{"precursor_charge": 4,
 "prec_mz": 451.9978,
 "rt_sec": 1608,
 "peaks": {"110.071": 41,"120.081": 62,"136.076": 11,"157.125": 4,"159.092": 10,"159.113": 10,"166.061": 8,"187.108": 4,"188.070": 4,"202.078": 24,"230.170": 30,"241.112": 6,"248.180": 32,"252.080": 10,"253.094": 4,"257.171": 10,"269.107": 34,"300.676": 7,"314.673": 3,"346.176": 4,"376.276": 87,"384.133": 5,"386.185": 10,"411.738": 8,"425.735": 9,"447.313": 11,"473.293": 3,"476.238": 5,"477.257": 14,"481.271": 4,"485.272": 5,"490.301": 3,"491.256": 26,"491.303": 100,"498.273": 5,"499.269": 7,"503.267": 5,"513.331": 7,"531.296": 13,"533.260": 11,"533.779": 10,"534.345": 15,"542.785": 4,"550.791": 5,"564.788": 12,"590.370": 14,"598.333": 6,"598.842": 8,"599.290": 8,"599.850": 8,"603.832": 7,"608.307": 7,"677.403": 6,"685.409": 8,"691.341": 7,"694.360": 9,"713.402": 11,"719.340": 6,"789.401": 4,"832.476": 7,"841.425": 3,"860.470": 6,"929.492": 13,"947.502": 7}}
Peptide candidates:
1. (+229.16)-MHDASPLFSVDK(+229.16)	0.99
Modified residues: a TMT 6/10/11-plex tag on the N-terminus and a TMT 6/10/11-plex tag on K12 | Elemental formula: C75[13C]8H131N17[15N]2O23S | Theoretical neutral mass: 1803.9595 Da | Bonds covered: 7 of 11 | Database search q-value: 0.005 | Protein match: S9 family peptidase (EU348_11230, A0A411DMX8) | Residues: 557-568 | Observed mass: 1803.962 Da | Order not fixed by the main ion series: M1-H2, D3-S5, P6-L7
Peak labels: imm(H) = 110.071, imm(F) = 120.081, int SV-CO = 159.113, int SV = 187.108, intact tag = 230.170, int HD = 253.094, y1 = 376.276, b5^2+ = 386.185, y2-H2O = 473.293, b7^2+ = 491.256, y2 = 491.303, b2 = 498.273, b8^2+ = 564.788, y3 = 590.370, b9^2+ = 608.307, y4 = 677.403

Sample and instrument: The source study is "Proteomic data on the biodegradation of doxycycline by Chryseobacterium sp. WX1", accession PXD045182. Sampled organism(s): Chryseobacterium sp. P567. Recorded for this sample: strain: WX1; material: cells; time: 24 h; medium: doxycycline degradation medium. Enzyme: trypsin. For these measurements the instrument was Orbitrap Exploris 480 and fragmentation was done by HCD.